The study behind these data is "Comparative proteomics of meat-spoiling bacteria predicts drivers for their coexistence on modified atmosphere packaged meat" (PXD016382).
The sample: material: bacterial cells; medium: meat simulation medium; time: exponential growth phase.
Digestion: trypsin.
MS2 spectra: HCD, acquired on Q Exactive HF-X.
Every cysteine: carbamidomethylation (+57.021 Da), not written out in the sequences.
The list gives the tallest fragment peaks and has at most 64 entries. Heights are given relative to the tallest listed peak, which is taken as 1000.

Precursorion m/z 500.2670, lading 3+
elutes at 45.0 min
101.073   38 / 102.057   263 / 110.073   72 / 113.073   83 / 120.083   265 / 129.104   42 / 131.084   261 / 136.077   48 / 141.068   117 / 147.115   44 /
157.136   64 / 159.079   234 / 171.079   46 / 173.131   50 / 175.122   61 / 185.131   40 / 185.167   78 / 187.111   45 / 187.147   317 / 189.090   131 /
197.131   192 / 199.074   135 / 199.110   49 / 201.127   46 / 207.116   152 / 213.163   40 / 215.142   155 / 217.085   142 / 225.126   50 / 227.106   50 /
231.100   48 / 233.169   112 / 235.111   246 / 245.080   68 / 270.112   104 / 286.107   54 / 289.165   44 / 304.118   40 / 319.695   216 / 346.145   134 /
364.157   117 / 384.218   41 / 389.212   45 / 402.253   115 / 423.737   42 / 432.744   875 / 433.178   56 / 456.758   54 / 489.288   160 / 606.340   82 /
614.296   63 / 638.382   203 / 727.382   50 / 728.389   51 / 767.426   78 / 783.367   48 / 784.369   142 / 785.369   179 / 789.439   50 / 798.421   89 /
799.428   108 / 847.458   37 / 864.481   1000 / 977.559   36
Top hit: ASESFIPEHVLNR [firm, 99%]
Formula: C66H103N19O21
Precursor mass error: +14.4 ppm
Share of listed intensity explained: 70%
Bonds covered: 9 of 12
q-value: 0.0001
Protein match: asparagine synthase (glutamine-hydrolyzing) (asnB, A0A1D2LRT6)
Residues: 530-542
Neutral mass: 1497.779 Da
Residues the ladder does not order: A1-S2, S4-F5, H9-V10
Fragment annotation:
102.057  immonium E
110.073  immonium H
120.083  immonium F
131.084  a2
141.068  b2-H2O
159.079  b2
175.122  y1
185.167  int VL-CO
189.090  int SE-CO
199.074  int SE-H2O
199.110  int PE-CO
207.116  int SF-CO
213.163  int VL
217.085  int SE
227.106  int PE
235.111  int SF
270.112  b3-H2O
286.107  int SES-H2O
289.165  y2
304.118  int SES
319.695  y5^2+
346.145  int ESF-H2O
364.157  int ESF
384.218  y6^2+
402.253  y3
423.737  y7-H2O^2+
432.744  y7^2+
489.288  y8^2+
606.340  y10^2+
638.382  y5
767.426  y6
847.458  y7-NH3
864.481  y7
977.559  y8